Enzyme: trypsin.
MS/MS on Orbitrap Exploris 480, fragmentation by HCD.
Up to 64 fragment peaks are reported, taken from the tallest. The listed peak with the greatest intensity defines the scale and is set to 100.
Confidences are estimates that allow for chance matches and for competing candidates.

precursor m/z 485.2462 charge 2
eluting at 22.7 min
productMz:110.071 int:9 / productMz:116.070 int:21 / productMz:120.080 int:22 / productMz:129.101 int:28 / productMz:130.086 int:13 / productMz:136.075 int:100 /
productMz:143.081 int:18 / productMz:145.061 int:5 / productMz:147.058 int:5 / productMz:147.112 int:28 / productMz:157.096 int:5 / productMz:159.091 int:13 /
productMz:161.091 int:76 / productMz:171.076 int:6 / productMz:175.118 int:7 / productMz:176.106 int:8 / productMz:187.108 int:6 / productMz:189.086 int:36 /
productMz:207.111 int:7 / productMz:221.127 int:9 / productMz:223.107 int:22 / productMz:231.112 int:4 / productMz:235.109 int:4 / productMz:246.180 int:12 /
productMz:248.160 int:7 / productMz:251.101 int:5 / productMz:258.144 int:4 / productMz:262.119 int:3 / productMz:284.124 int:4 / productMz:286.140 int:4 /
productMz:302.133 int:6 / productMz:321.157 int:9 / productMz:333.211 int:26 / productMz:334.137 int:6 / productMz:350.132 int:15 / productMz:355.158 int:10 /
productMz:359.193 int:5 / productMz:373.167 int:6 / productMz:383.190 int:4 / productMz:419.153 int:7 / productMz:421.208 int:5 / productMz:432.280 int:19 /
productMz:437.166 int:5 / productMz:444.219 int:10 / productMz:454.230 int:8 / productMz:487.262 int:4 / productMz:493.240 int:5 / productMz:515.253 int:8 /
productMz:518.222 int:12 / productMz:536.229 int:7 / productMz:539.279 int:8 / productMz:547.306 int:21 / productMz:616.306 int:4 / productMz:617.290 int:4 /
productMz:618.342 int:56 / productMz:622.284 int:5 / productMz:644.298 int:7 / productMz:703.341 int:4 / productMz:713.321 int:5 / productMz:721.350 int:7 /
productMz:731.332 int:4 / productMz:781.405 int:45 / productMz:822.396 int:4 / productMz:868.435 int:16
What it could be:
  TSYADVSVK - 0.99
Elemental formula: C42H68N10O16; Precursor mass error: -3.7 ppm; Explained intensity: 66%; Backbone bonds with an ion: 8 of 8; Observed mass: 968.478 Da; Residues the ladder does not order: none
Fragment ions: 147.112 -> y1 +K, 246.180 -> y2 +V, 333.211 -> y3 +S, 432.280 -> y4 +V, 547.306 -> y5 +D, 618.342 -> y6 +A, 781.405 -> y7 +Y, 868.435 -> y8 +S, 189.086 -> b2 +TS, 129.101 -> y1-H2O, 130.086 -> y1-NH3, 171.076 -> b2-H2O, 334.137 -> b3-H2O, 161.091 -> a2, 187.108 -> int. VS, 223.107 -> int. SY-CO, 251.101 -> int. SY, 284.124 -> int. DVS-H2O, 286.140 -> int. ADV, 302.133 -> int. DVS, 350.132 -> int. YAD, 373.167 -> int. ADVS, 437.166 -> int. SYAD, 136.075 -> imm Y